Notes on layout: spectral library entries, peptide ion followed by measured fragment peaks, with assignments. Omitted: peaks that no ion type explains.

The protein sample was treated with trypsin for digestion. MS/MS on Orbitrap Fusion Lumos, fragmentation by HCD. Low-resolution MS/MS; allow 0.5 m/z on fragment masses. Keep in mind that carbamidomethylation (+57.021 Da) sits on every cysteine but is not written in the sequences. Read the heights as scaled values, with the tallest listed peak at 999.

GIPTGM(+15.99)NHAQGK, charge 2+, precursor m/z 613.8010
171.10; 57 b2+
186.13; 38 y2-H2O+
204.11; 55 y2+
403.27; 59 y4+
480.39; 101 y9++
520.04; 149 y10-H2O++
528.94; 999 y10++
540.40; 38 y5+
654.32; 47 y6+
858.43; 97 y8+
859.45; 33 y8+ iso1
895.50; 45 b9+
959.47; 90 y9+
960.44; 50 y9+ iso1
1056.58; 130 y10+
1057.55; 81 y10+ iso1
ID confidence: 99%

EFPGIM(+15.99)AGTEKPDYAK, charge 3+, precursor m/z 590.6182
218.18; 32 y2+
249.15; 298 a2+
259.17; 46 b2-H2O+
277.11; 41 b2+
381.28; 81 y3+
492.78; 95 y14-H2O+++
498.80; 999 y14+++
593.35; 214 y5+
594.30; 61 y5+ iso1
614.00; 130 y11++
670.49; 57 y12++
699.08; 277 y13++
747.62; 629 y14++
832.46; 50 y7-H2O+
1008.59; 75 y9+
1009.50; 42 y9+ iso1
1079.59; 54 y10+
1226.58; 37 y11+
ID confidence: 99%